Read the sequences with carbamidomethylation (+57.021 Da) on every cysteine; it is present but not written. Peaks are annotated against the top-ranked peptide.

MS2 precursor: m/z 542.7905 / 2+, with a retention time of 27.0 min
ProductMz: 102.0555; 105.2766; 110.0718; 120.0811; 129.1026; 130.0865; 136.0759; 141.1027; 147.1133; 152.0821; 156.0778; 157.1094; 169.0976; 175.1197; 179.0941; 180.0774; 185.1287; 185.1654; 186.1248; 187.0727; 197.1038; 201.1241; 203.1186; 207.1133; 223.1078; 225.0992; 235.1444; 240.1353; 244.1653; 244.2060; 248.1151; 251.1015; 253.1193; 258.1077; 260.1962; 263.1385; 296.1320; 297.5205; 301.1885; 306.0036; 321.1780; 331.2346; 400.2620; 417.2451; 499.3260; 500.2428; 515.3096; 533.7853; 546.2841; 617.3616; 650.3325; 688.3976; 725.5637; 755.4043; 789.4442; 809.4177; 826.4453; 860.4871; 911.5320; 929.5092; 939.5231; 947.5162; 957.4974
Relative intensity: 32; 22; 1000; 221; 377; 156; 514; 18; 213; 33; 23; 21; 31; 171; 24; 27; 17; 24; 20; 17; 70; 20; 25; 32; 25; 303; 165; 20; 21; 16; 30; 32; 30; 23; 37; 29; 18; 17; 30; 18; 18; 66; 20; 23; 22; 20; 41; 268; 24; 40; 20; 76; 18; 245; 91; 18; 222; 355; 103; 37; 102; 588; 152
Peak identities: y1 +R (175.12); y3 +LE (417.25); y5 +SI (617.36); y6 +A (688.40); y7 +T (789.44); y8 +A (860.49); y9 +S (947.52); b2 +HS (225.10); b3 +A (296.13); y1-H2O (157.11); y9-H2O (929.51); b7-H2O (650.33); a2 (197.10); precursor-H2O²⁺ (533.79); int. SI (201.12); immonium E (102.06); immonium H (110.07)
Peptide: HSATASILER [99%]
PTMs: none; Elemental formula: C45H77N15O16; Theoretical neutral mass: 1083.5673 Da; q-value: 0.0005; Source protein: UvrABC system protein B (uvrB, Q180R0); Position in protein: 122-131; Measured neutral mass: 1083.566 Da

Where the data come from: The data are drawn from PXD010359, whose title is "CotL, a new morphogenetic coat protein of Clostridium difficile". The analysed material came from Clostridioides difficile 630. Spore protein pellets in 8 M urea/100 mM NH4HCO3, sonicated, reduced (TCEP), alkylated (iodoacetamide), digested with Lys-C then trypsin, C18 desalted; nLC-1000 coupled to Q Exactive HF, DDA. Recorded for this sample: strain: 630; material: spores; extract: total spore proteins, urea 8 M. The peptides come from proteins digested with trypsin. The instrument was Q Exactive HF, and the fragmentation method was HCD.